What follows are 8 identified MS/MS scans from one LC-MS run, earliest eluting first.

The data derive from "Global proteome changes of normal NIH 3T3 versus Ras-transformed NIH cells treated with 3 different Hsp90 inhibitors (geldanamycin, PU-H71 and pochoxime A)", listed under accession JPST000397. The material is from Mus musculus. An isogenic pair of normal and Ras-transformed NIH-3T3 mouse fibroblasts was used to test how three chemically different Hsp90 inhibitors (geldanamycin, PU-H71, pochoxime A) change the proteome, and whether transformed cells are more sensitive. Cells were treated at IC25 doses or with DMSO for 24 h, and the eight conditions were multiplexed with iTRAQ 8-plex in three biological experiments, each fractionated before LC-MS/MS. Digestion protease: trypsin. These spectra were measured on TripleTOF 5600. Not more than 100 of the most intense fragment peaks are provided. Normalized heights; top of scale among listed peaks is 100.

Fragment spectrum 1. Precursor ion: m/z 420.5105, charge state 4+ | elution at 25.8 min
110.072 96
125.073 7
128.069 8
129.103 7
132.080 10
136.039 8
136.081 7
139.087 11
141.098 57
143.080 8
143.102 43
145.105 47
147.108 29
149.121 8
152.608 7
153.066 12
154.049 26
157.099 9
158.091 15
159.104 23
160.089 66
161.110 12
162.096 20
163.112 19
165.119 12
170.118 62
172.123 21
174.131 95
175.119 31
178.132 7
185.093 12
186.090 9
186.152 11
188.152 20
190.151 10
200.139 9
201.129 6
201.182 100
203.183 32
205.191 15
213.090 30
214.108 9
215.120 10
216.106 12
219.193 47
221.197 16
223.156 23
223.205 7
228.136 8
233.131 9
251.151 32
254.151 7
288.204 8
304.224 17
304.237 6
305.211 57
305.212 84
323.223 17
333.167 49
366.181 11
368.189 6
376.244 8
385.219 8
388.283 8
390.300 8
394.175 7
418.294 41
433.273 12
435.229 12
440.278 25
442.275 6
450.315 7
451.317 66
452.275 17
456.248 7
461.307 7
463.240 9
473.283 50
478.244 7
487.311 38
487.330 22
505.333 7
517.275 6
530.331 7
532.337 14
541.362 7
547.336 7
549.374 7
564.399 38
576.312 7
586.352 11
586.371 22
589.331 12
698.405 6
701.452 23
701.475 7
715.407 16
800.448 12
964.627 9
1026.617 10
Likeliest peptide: (+304.21)-INK(+304.21)ELANIR
Probability correct: 0.90
Lower-ranked matches: none in contention
Modifications: an iTRAQ 8-plex tag on the N-terminus and an iTRAQ 8-plex tag on K3; Bonds covered: 7 of 8; Measured neutral mass: 1678.013 Da
Matched peaks: 305.212 -> cleaved tag; 473.283 -> y4; 418.294 -> b1; 175.119 -> y1; 586.371 -> y5; 715.407 -> y6; 158.091 -> y1-NH3; 532.337 -> b2; 964.627 -> b3; 385.219 -> y3-NH3; 288.204 -> y2; 390.300 -> a1; 547.336 -> b4++; 456.248 -> y4-NH3

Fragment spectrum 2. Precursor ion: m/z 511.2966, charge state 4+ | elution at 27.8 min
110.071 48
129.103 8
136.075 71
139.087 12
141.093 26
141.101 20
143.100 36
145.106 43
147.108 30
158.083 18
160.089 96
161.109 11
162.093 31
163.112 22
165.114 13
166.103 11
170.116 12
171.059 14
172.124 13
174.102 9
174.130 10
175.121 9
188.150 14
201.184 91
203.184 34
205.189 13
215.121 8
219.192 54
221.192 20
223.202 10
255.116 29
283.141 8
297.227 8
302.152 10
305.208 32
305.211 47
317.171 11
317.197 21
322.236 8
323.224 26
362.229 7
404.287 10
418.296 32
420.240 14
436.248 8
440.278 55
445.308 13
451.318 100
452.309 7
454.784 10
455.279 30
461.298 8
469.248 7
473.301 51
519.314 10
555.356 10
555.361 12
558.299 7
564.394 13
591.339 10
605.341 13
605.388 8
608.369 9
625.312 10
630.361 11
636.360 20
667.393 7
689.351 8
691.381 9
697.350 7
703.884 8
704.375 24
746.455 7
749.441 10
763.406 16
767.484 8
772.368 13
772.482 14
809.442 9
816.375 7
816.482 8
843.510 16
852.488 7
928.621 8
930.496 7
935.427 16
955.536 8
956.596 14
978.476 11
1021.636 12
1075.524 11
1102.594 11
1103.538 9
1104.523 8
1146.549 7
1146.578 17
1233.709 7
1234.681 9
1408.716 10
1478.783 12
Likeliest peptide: (+304.21)-PAYFQRPENALK(+304.21)
Probability correct: 0.95
Lower-ranked matches: none in contention
Modifications: an iTRAQ 8-plex tag on the N-terminus and an iTRAQ 8-plex tag on K12; Bonds covered: 6 of 11; Taxon: Mus musculus; Measured neutral mass: 2041.157 Da
Matched peaks: 451.318 -> y1; 136.075 -> immonium Y; 473.301 -> b2; 305.211 -> cleaved tag; 704.375 -> b9++; 636.360 -> b3; 445.308 -> a2; 564.394 -> y2; 1478.783 -> b10; 630.361 -> y8++; 608.369 -> a3

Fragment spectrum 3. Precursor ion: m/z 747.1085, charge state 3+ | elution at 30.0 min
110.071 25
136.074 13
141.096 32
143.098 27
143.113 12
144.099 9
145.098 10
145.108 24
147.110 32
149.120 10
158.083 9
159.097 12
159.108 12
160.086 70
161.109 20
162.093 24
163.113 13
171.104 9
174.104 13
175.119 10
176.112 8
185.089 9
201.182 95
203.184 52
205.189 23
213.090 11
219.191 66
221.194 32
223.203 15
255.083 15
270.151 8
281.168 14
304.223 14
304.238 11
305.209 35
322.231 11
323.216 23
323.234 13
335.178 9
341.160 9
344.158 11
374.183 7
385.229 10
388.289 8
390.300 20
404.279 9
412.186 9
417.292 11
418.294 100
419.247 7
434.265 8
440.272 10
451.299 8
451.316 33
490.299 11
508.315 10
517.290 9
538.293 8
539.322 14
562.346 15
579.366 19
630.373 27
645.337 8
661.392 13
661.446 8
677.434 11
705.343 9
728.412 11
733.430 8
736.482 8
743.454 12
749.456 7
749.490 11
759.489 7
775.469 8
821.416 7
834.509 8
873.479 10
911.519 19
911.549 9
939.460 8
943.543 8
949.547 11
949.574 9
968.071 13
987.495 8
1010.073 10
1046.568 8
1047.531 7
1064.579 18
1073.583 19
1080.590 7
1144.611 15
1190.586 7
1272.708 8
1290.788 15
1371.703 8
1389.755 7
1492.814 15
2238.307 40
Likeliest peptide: (+304.21)-LPDLK(+304.21)DAEAVQK(+304.21)
Probability correct: 0.90
Lower-ranked matches: none in contention
Modifications: an iTRAQ 8-plex tag on the N-terminus, an iTRAQ 8-plex tag on K5 and an iTRAQ 8-plex tag on K12; Bonds covered: 8 of 11; Taxon: Mus musculus; Measured neutral mass: 2238.304 Da
Matched peaks: 418.294 -> b1; 305.209 -> cleaved tag; 451.316 -> y1; 630.373 -> b3; 390.300 -> a1; 911.519 -> y11++; 579.366 -> y2; 1064.579 -> y7; 562.346 -> y2-NH3; 1290.788 -> b6; 743.454 -> b4; 749.490 -> y4; 949.574 -> y6; 1046.568 -> y7-H2O

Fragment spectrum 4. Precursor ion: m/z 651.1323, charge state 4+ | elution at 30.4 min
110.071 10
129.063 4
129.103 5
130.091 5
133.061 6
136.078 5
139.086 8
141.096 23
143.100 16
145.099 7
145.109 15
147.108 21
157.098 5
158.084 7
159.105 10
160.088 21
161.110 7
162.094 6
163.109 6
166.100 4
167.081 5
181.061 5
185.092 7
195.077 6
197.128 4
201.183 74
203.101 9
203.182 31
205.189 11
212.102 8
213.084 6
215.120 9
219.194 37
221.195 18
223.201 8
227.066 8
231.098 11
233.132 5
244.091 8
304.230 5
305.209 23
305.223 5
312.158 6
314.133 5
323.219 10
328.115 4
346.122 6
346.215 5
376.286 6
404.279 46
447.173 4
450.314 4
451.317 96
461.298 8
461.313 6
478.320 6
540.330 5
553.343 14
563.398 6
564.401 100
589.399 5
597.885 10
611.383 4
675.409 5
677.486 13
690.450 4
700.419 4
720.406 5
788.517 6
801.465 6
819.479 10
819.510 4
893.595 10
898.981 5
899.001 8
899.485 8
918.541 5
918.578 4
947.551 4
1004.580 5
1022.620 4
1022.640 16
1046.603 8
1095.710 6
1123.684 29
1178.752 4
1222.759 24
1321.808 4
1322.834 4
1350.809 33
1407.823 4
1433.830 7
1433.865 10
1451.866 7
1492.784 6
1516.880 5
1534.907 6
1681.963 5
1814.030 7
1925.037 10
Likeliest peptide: (+304.21)-VGK(+304.21)ETVQTTEDQILK(+304.21)
Probability correct: 0.99
Lower-ranked matches: none in contention
Modifications: an iTRAQ 8-plex tag on the N-terminus, an iTRAQ 8-plex tag on K3 and an iTRAQ 8-plex tag on K15; Bonds covered: 13 of 14; Measured neutral mass: 2600.500 Da
Matched peaks: 564.401 -> y2; 451.317 -> y1; 404.279 -> b1; 1350.809 -> b7; 1123.684 -> b5; 1222.759 -> b6; 1022.640 -> b4; 553.343 -> b5-H2O++; 677.486 -> y3; 1925.037 -> b12; 1433.865 -> b8-H2O; 893.595 -> b3; 899.001 -> b11++; 461.298 -> b2; 1451.866 -> b8; 376.286 -> a1; 346.122 -> internal-TED; 788.517 -> y4-NH3; 1534.907 -> b9-H2O; 1681.963 -> b10; 447.173 -> internal-TTED; 328.115 -> internal-TED-H2O

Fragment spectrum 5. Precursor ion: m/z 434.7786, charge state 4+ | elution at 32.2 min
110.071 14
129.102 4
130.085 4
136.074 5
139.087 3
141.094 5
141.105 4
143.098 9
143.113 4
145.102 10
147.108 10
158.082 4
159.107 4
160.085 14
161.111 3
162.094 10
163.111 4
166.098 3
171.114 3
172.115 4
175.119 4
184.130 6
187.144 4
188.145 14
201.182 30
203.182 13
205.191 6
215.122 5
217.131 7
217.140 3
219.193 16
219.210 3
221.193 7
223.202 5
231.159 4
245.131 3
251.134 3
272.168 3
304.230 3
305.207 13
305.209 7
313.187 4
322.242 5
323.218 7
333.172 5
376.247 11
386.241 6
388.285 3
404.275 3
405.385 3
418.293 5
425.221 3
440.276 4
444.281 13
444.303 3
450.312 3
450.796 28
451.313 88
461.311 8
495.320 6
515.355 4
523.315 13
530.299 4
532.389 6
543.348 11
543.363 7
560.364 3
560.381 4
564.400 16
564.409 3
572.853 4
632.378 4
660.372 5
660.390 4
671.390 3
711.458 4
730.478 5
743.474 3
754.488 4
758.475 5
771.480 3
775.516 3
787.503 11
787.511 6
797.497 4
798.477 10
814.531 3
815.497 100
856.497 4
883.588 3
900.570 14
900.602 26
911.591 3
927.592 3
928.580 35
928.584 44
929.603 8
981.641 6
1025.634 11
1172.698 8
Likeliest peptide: (+304.21)-RVPTGLPFIK(+304.21)
Probability correct: 0.99
Lower-ranked matches: none in contention
Modifications: an iTRAQ 8-plex tag on the N-terminus and an iTRAQ 8-plex tag on K10; Bonds covered: 8 of 9; Taxon: Mus musculus; Measured neutral mass: 1735.085 Da
Matched peaks: 815.497 -> b5; 451.313 -> y1; 928.584 -> b6; 564.400 -> y2; 787.503 -> a5; 1025.634 -> b7; 543.348 -> b2-NH3; 798.477 -> b5-NH3; 461.311 -> b1; 1172.698 -> b8; 305.209 -> cleaved tag; 532.389 -> a2; 730.478 -> a4; 758.475 -> b4; 560.381 -> b2; 797.497 -> b5-H2O; 711.458 -> y3; 231.159 -> b1++

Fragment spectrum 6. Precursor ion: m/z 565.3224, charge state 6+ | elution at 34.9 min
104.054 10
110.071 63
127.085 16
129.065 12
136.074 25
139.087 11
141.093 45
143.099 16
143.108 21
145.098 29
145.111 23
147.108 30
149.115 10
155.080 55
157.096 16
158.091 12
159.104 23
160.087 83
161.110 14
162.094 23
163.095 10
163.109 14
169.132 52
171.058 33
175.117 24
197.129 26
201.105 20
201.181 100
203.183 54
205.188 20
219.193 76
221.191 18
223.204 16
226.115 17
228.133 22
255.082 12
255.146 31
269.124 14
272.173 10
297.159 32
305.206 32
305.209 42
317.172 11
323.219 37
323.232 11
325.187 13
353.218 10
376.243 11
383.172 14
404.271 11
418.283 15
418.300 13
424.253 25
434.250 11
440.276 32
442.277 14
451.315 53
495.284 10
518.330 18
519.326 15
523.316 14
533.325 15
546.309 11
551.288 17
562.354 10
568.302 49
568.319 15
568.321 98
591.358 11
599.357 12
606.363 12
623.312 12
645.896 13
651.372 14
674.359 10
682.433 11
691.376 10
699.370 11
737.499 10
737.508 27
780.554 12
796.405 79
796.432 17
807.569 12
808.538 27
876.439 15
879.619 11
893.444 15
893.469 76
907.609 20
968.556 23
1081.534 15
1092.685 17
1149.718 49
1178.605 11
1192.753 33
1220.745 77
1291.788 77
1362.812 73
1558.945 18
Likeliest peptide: (+304.21)-K(+304.21)AVQGGAAAPVVGAVQPVPGMPPMPQAPR
Probability correct: 0.99
Lower-ranked matches: none in contention
Modifications: an iTRAQ 8-plex tag on the N-terminus and an iTRAQ 8-plex tag on K1; Bonds covered: 17 of 28; Taxon: Mus musculus; Measured neutral mass: 3385.891 Da
Matched peaks: 568.321 -> y5; 796.405 -> y7; 1291.788 -> b8; 1220.745 -> b7; 893.469 -> y8; 1362.812 -> b9; 1149.718 -> b6; 305.209 -> cleaved tag; 1192.753 -> a7; 255.146 -> y2-NH3; 737.508 -> b1; 808.538 -> b2; 424.253 -> internal-VQPV; 175.117 -> y1; 228.133 -> internal-VGA; 907.609 -> b3; 518.330 -> b4++; 1558.945 -> b11; 551.288 -> y5-NH3; 1092.685 -> b5; 1081.534 -> y10; 876.439 -> y8-NH3; 383.172 -> internal-PGMP; 325.187 -> internal-VQP; 780.554 -> a2; 158.091 -> y1-NH3; 699.370 -> y6; 879.619 -> a3; 353.218 -> internal-PVVG; 104.054 -> immonium M; 272.173 -> y2

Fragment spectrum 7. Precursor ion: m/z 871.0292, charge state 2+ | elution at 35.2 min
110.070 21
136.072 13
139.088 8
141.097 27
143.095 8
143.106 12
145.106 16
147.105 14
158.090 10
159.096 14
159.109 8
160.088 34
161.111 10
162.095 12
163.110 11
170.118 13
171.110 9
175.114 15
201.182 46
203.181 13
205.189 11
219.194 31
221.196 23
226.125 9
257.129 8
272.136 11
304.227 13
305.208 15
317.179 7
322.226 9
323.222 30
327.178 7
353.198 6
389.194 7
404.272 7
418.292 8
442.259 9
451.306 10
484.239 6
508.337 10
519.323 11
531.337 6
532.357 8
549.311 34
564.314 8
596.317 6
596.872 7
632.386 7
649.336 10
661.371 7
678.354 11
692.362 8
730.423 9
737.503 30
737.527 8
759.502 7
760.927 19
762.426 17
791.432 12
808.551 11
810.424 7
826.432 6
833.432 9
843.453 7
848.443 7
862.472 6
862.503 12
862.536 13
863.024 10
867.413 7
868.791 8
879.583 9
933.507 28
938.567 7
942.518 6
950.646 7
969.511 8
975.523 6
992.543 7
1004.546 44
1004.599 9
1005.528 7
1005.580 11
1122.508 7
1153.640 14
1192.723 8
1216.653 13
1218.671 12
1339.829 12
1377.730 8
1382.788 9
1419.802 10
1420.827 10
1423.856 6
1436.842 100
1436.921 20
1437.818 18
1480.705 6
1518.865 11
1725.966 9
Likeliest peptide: (+304.21)-K(+304.21)AAALEFLNR
Probability correct: 0.99
Lower-ranked matches: none in contention
Modifications: an iTRAQ 8-plex tag on the N-terminus and an iTRAQ 8-plex tag on K1; Bonds covered: 7 of 9; Taxon: Mus musculus; Measured neutral mass: 1740.044 Da
Matched peaks: 1004.546 -> y9; 549.311 -> y4; 737.503 -> b1; 933.507 -> y8; 1339.829 -> b7; 862.503 -> parent-NH3++; 791.432 -> y6; 272.136 -> y2-NH3; 808.551 -> b2; 678.354 -> y5; 158.090 -> y1-NH3; 879.583 -> b3; 1192.723 -> b6; 532.357 -> b5++; 596.872 -> b6++; 862.472 -> y7

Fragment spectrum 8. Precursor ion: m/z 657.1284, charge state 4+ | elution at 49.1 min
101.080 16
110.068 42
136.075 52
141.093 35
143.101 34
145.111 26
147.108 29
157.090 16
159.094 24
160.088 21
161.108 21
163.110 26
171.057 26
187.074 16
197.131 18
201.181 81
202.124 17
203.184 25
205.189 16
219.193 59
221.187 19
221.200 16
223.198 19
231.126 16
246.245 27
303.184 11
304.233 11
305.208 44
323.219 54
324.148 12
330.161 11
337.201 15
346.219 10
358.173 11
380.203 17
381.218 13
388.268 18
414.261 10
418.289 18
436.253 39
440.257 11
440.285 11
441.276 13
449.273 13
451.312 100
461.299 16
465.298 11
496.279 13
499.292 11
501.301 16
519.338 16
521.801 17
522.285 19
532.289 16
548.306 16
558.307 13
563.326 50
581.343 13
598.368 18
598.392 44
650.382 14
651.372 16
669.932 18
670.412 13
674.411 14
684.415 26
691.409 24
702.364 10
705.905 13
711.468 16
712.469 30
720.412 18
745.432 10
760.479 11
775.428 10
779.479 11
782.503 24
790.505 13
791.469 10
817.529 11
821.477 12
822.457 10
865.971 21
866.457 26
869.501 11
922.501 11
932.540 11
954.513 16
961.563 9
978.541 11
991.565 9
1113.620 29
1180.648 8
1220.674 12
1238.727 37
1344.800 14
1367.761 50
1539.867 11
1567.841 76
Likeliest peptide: (+304.21)-MK(+304.21)QELEAEYLAIFK(+304.21)
Probability correct: 0.99
Lower-ranked matches: none in contention
Modifications: an iTRAQ 8-plex tag on the N-terminus, an iTRAQ 8-plex tag on K2 and an iTRAQ 8-plex tag on K14; Bonds covered: 10 of 13; Measured neutral mass: 2624.484 Da
Matched peaks: 451.312 -> y1; 1567.841 -> b8; 136.075 -> immonium Y; 563.326 -> b4++; 1367.761 -> b6; 305.208 -> cleaved tag; 598.392 -> y2; 436.253 -> b1; 1238.727 -> b5; 782.503 -> y4; 865.971 -> b9++; 711.468 -> y3; 922.501 -> b10++; 775.428 -> b8-H2O++